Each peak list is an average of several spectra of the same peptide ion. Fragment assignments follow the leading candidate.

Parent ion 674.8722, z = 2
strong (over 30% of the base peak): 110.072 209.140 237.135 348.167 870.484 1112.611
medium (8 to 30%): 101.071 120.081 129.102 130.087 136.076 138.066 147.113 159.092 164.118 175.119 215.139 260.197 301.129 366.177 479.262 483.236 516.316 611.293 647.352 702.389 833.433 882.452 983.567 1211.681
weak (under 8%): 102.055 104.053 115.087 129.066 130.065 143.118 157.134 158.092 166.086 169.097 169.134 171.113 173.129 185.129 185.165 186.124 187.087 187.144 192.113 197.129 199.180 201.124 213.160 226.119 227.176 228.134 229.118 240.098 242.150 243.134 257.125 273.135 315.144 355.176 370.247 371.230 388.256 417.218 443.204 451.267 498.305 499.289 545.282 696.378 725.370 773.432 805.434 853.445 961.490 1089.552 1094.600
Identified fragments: y(1) 147.113, y(2) 260.197, y(3) 388.256, y(4) 516.316, y(5) 702.389, y(6) 773.432, y(7) 870.484, y(8) 983.567, y(9) 1112.611, y(10) 1211.681, b(2) 237.135, b(3) 366.177, b(4) 479.262, b(6) 647.352, b(7) 833.433, b(7) 2+ 417.218, b(8) 961.490, b(9) 1089.552, b(9) 2+ 545.282, y(1)-H2O 129.102, y(1)-NH3 130.087, y(3)-H2O 370.247, y(3)-NH3 371.230, y(4)-H2O 498.305, y(4)-NH3 499.289, y(9)-H2O 1094.600, b(3)-H2O 348.167, a(2) 209.140, a(4) 451.267, a(7) 805.434, int(PA) 169.097, int(VE-CO) 201.124, int(EL-CO) 215.139, int(VE) 229.118, int(QL) 242.150, int(EL) 243.134, int(QQ) 257.125, int(WQ) 315.144, int(PAW) 355.176, int(WQQ) 443.204, int(PAWQ) 483.236, int(PAWQQ) 611.293, imm Q 101.071, imm E 102.055, imm H 110.072, imm W 159.092
Candidates, best first:
- HVELPAWQQLK, probability 0.99
Modified residues: none; Formula: C63H97N17O16; Monoisotopic mass: 1347.7299 Da; Intensity explained: 77%; Bonds covered: 10 of 10; Source protein: Periplasmic alpha-amylase (malS, P25718); Location: 464-474; Order not shown by the fragments: none

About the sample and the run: Organism(s): Escherichia coli. Fragmentation type: HCD.